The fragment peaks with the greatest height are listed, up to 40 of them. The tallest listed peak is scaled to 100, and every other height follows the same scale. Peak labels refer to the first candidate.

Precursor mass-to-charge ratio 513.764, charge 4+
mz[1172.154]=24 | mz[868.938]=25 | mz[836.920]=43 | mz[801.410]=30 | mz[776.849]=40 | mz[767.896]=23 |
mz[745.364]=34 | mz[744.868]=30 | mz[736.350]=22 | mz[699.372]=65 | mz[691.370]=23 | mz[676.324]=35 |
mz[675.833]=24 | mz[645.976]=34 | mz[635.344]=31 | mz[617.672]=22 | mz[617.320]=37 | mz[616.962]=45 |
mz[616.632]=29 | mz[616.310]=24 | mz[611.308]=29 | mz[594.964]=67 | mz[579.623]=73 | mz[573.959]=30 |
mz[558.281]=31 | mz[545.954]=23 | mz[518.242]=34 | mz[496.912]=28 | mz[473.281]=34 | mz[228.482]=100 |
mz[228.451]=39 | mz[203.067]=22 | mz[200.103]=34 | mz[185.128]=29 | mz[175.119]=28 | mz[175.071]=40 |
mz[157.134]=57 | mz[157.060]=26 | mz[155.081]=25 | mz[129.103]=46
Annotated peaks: 175.119 y1 +R, 635.344 y10 2+, 699.372 y11 2+ +Q, 767.896 y12 2+ +H, 545.954 y13 3+ +T, 868.938 y14 2+ +T, 617.320 y15 3+ +L, 203.067 b2 +SD, 518.242 b5 +LTT, 175.071 a2
Proposed peptide: SDLTTHQQDHLGKRPYR (prob. 0.90)
Monoisotopic mass: 2051.0297 Da
Matched intensity: 23%
Bond coverage: 7 of 16
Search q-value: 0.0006
Taxon: Homo sapiens
Observed mass: 2051.027 Da
Residues the ladder does not order: S1-D2, Q8-Y16

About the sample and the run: Sample source (organism): Homo sapiens. Experimental condition: strain: HEK-293T; material: nuclear extract; extract: mNeonGreen-Trap immunoprecipitation. Digestion enzyme: trypsin. Tandem mass spectra were obtained on Orbitrap Exploris 480 by means of HCD fragmentation.